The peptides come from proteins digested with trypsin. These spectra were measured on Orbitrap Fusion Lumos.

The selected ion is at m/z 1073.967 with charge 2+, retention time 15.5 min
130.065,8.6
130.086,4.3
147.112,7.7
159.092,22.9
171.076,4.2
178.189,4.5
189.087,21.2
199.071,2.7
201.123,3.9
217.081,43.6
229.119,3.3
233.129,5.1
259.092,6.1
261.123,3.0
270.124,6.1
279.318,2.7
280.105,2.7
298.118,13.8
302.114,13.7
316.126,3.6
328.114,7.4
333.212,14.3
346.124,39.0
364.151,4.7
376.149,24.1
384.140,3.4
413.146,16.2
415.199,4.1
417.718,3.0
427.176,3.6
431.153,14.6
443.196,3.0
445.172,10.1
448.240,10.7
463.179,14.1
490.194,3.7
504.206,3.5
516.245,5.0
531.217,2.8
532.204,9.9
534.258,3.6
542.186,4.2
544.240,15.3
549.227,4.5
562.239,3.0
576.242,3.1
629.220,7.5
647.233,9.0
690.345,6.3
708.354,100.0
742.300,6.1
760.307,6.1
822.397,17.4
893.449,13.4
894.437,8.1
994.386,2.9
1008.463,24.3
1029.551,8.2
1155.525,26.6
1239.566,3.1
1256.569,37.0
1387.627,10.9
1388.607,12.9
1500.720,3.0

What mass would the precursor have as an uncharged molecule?
2145.919 Da. Working: subtract the proton mass 1.00728 from the m/z, then multiply by 2.

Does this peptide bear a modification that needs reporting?
None to report.

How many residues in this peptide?
It has 18 residues.

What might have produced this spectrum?
SEEWDLMTFDANPYDSVK, probability 0.99

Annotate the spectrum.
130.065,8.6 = n/a
130.086,4.3 = y1-NH3
147.112,7.7 = y1
159.092,22.9 = imm W
171.076,4.2 = n/a
178.189,4.5 = n/a
189.087,21.2 = a2
199.071,2.7 = b2-H2O
201.123,3.9 = DL-CO internal
217.081,43.6 = b2
229.119,3.3 = DL internal
233.129,5.1 = PY-CO internal
259.092,6.1 = EE internal
261.123,3.0 = PY internal
270.124,6.1 = n/a
279.318,2.7 = n/a
280.105,2.7 = n/a
298.118,13.8 = EW-H2O internal
302.114,13.7 = WD internal
316.126,3.6 = EW internal
328.114,7.4 = b3-H2O
333.212,14.3 = y3
346.124,39.0 = b3
364.151,4.7 = TFD internal
376.149,24.1 = PYD internal
384.140,3.4 = n/a
413.146,16.2 = EWD-H2O internal
415.199,4.1 = WDL internal
417.718,3.0 = n/a
427.176,3.6 = n/a
431.153,14.6 = EWD internal
443.196,3.0 = n/a
445.172,10.1 = EEW internal
448.240,10.7 = y4
463.179,14.1 = PYDS internal
490.194,3.7 = NPYD internal
504.206,3.5 = a4
516.245,5.0 = n/a
531.217,2.8 = n/a
532.204,9.9 = b4
534.258,3.6 = n/a
542.186,4.2 = n/a
544.240,15.3 = EWDL internal
549.227,4.5 = n/a
562.239,3.0 = n/a
576.242,3.1 = n/a
629.220,7.5 = b5-H2O
647.233,9.0 = b5
690.345,6.3 = y6-H2O
708.354,100.0 = y6
742.300,6.1 = b6-H2O
760.307,6.1 = b6
822.397,17.4 = y7
893.449,13.4 = y8
894.437,8.1 = n/a
994.386,2.9 = n/a
1008.463,24.3 = y9
1029.551,8.2 = n/a
1155.525,26.6 = y10
1239.566,3.1 = y11-NH3
1256.569,37.0 = y11
1387.627,10.9 = y12
1388.607,12.9 = n/a
1500.720,3.0 = y13

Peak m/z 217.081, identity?
m/z 217.081 = b2; the first 2 residues (SE), charge 1+.

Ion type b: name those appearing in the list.
b2, b3, b4, b5 and b6.